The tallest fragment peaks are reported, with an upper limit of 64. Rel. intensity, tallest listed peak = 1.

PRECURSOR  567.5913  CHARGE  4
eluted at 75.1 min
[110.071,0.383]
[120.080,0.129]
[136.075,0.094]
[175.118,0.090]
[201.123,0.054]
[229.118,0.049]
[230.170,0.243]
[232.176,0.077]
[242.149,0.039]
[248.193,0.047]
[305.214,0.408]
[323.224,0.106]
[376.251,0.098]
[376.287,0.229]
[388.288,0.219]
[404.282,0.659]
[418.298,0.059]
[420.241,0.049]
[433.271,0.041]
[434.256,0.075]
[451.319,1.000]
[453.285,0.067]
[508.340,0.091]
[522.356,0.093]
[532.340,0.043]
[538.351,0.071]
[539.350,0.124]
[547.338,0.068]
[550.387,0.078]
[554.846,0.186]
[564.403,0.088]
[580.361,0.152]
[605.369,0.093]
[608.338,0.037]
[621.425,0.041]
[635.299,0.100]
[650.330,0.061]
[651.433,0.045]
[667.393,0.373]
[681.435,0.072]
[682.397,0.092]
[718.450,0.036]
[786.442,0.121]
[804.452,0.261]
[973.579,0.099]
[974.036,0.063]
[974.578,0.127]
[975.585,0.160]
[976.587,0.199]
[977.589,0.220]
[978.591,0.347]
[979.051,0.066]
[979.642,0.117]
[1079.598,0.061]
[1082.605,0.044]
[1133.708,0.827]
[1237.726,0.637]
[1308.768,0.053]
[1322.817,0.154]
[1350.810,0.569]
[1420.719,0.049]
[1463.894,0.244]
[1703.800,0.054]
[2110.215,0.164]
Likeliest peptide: (tmtpro)-EIK(tmtpro)EELLHSEK(tmtpro)
Match probability: 0.99
Chemical formula: C83[13C]21H174N18[15N]6O30; Mass error: +0.3 ppm; Explained intensity: 44%; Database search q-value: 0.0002; Species: Mus musculus; Residues the ladder does not order: none
Ions assigned:
451.32	y1
1237.73	b5
1350.81	b6
305.21	cleaved tag
110.07	immonium H
667.39	y3
804.45	y4
1463.89	b7
554.85	b4(2+)
1322.82	a6
580.36	y2
786.44	y4-H2O
979.64	b3
434.26	b1
547.34	b2

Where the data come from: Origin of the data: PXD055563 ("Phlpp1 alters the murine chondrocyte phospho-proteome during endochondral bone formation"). organism=Mus musculus. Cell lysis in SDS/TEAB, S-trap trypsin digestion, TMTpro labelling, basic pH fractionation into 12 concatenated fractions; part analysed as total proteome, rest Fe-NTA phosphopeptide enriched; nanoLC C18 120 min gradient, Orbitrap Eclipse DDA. Experimental condition: material: chondrocytes; extract: total protein (unenriched); fraction: 03. Protease for the digest: trypsin.